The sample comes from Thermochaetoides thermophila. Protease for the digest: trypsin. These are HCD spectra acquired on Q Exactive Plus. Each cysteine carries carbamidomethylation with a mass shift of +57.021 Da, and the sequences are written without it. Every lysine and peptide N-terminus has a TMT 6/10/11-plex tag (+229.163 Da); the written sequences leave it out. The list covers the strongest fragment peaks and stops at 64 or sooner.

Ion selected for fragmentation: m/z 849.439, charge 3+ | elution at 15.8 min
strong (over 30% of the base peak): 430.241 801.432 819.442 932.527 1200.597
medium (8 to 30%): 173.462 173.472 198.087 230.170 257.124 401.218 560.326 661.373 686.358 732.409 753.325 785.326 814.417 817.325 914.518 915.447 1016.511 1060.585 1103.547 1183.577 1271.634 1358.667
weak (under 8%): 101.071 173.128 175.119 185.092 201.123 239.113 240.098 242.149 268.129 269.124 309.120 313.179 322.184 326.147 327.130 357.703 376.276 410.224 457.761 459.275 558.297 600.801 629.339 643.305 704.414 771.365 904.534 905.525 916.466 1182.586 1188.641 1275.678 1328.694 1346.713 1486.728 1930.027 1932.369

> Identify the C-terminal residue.
R, that is, arginine.

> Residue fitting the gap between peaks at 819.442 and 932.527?
The gap equals 113.085 and corresponds to leucine or isoleucine (L/I), which has a residue mass of 113.084.

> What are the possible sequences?
TQTTASIQQSAPSTTQQQPSAR
Assignment confidence: very strong, 99%

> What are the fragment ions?
1200.597 [y11+] | 819.442 [b6+] | 801.432 [b6-H2O+] | 932.527 [b7+] | 430.241 [y4+] | 732.409 [b5+] | 1060.585 [b8+] | 914.518 [b7-H2O+] | 1358.667 [y13+] | 1271.634 [y12+] | 1103.547 [y10+] | 661.373 [b4+] | 230.170 [tag ion] | 257.124 [internal-QQ] | 686.358 [y6+] | 814.417 [y7+] | 560.326 [b3+] | 1183.577 [y11-NH3+] | 1016.511 [y9+] | 600.801 [y11++] | 101.071 [immonium Q] | 558.297 [y5+] | 1275.678 [b10+] | 1346.713 [b11+] | 904.534 [a7+] | 459.275 [b2+] | 185.092 [internal-PS] | 1328.694 [b11-H2O+] | 1188.641 [b9+] | 175.119 [y1+] | 1182.586 [y11-H2O+] | 173.128 [internal-SI-CO] | 704.414 [a5+] | 1486.728 [y14+] | 643.305 [internal-PSTTQQ] | 242.149 [internal-IQ] | 201.123 [internal-SI]

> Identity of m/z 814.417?
m/z 814.417, ion y7+, the last 7 residues (QQQPSAR), charge 1+.

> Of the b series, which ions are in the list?
b2, b3, b4, b5, b6, b7, b8, b9, b10 and b11.

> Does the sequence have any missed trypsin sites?
No missed cleavages.

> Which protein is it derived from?
Iron-sulfur assembly protein 1 (CTHT_0000960, G0RYX9, Chaetomium thermophilum), residues 121 to 142.